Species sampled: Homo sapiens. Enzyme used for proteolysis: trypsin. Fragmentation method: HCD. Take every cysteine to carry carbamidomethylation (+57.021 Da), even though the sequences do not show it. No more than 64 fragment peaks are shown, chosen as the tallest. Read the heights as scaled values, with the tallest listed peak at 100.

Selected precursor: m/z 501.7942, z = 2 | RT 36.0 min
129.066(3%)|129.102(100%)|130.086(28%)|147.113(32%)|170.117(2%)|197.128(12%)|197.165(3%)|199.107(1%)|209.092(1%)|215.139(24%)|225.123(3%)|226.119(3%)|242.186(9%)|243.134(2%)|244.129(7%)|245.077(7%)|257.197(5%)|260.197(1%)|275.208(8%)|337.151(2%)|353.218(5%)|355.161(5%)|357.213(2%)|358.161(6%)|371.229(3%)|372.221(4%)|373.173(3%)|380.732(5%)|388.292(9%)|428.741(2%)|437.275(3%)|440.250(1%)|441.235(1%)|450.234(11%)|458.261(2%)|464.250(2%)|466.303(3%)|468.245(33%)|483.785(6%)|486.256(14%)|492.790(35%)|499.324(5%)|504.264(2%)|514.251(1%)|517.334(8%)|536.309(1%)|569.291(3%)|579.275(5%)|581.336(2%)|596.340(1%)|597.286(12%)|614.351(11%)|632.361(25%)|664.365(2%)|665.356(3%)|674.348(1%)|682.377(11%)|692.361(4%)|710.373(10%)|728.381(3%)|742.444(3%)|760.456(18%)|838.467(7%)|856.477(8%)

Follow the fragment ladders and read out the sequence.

The precursor at m/z 501.7942, charge 2+, has a neutral mass of 1001.574 Da.

Here is the y series, read from the C-terminus and starting from water plus a proton (19.018):
y1 147.113: +128.095 = K
y2 275.208: +128.095 = K
y3 388.292: +113.084 = L/I
y4 517.334: +129.042 = E
y5 632.361: +115.027 = D
y6 760.456: +128.095 = K
From the final y ion to the full peptide (MH+): 242.13 = perhaps E + L/I, or K + N (order unknown)

With a proton (1.007) as the starting point, the b ladder from the N-terminus reads:
b2 243.134: +242.127 = perhaps E + L/I, or K + N (order unknown)
b3 371.229: +128.095 = K
b4 486.256: +115.027 = D
b6 728.381: +242.125 = perhaps E + L/I, or K + N (order unknown)
b7 856.477: +128.096 = K
What remains between the final b ion and the whole peptide (MH+, less water)? 128.09 = K

So far the sequence reads (242.127 Da)KDELKK, with masses in place of the unread parts. Any L could be I.

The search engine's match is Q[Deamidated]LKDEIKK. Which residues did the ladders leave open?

242.127 = Q[Deamidated]L (calculated 242.127)
Total: 1001.576 Da calculated, 1001.574 Da from the precursor.

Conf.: very strong, 99%
Peak assignments:
129.102 → y1-H2O
130.086 → y1-NH3
147.113 → y1
215.139 → a2
225.123 → b2-H2O
242.186 → internal-LK
243.134 → b2
244.129 → internal-KD
245.077 → internal-DE
257.197 → y2-H2O
275.208 → y2
353.218 → b3-H2O
355.161 → internal-KDE-H2O
357.213 → internal-LKD
358.161 → internal-DEI
371.229 → b3
372.221 → y6-NH3++
373.173 → internal-KDE
380.732 → y6++
388.292 → y3
428.741 → b7++
437.275 → y7++
458.261 → a4
468.245 → b4-H2O
486.256 → b4
492.790 → precursor-H2O++
499.324 → y4-H2O
517.334 → y4
597.286 → b5-H2O
614.351 → y5-H2O
632.361 → y5
710.373 → b6-H2O
728.381 → b6
742.444 → y6-H2O
760.456 → y6
838.467 → b7-H2O
856.477 → b7